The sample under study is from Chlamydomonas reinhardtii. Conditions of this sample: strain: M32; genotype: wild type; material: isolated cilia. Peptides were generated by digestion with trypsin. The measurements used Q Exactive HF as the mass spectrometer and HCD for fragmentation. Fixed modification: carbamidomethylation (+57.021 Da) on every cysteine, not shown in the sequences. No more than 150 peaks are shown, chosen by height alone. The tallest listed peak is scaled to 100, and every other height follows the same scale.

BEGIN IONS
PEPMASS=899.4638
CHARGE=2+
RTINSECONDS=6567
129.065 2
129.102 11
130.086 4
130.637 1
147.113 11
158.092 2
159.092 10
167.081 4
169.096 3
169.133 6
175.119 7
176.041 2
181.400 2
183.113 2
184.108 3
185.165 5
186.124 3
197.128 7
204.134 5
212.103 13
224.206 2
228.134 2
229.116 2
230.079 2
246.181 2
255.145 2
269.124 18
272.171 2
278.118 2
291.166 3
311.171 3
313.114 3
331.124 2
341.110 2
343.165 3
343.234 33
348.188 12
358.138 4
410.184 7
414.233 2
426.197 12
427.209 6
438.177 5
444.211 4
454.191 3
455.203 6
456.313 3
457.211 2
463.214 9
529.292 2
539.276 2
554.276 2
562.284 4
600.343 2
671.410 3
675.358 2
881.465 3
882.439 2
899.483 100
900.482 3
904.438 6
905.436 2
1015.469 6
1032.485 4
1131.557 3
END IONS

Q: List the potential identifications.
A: IVPNGWVQGGDIVDGSGK - 99%

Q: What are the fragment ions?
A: y1-18 at 129.102, y1-17 at 130.086, y1 at 147.113, W immonium at 159.092, a2 at 185.165, y2-18 at 186.124, y2 at 204.134, int. GGD at 230.079, int. PNG at 269.124, y3 at 291.166, int. VPN at 311.171, y4 at 348.188, int. QGGD at 358.138, y10-17^2+ at 444.211, int. PNGW at 455.203, y5 at 463.214, int. PNGWV at 554.276, y6 at 562.284, y10 at 904.438, y10 M+1 at 905.436, y11-17 at 1015.469, y12 at 1131.557

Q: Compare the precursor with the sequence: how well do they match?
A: Referenced to the computed m/z of 899.4601, the error is +4.1 ppm.

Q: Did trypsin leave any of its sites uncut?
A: Zero missed sites.